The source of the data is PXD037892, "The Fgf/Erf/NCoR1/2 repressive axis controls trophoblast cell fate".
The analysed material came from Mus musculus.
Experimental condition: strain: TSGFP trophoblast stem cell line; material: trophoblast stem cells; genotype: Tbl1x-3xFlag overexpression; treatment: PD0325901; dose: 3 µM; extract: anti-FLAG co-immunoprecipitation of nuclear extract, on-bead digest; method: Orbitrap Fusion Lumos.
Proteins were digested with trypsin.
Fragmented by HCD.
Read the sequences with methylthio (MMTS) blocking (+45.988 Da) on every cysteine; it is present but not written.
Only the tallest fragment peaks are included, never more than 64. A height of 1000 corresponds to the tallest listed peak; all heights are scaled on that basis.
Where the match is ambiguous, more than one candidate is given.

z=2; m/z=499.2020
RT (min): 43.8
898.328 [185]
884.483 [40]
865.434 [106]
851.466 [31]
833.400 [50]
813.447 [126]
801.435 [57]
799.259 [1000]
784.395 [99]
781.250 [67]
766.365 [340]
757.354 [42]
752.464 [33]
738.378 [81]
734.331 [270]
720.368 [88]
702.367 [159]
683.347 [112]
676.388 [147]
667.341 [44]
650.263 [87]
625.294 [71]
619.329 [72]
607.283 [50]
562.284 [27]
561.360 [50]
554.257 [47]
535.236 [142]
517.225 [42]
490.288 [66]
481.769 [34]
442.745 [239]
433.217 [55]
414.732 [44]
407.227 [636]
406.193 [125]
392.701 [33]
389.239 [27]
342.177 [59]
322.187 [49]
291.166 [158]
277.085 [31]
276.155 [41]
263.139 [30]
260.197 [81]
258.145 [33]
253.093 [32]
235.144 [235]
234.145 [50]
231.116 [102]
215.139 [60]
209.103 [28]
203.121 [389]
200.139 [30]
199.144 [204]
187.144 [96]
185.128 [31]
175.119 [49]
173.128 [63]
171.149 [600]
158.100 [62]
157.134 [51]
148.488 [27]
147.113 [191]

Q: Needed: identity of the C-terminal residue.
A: Lysine (K)

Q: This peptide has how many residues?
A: Number of residues: 9.

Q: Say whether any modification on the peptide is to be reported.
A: The answer is yes: deamidation on N6.

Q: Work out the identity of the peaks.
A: 147.113 [y1 +K], 234.145 [y2 +S], 291.166 [y3 +G], 406.193 [y4 +N(deam)], 535.236 [y5 +E], 650.263 [y6 +D], 799.259 [y7 +C], 898.328 [y8 +V], 199.144 [b2 +VV], 517.225 [y5-H2O], 781.250 [y7-H2O], 171.149 [a2]

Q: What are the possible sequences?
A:
- VVCDEN(deam)GSK (high, 99%)

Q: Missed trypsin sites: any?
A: Count: 0.

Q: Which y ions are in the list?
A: y1, y2, y3, y4, y5, y6, y7 and y8.

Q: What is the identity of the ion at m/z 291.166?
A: That's y3 at m/z 291.166, in other words the last 3 residues (GSK), charge 1+.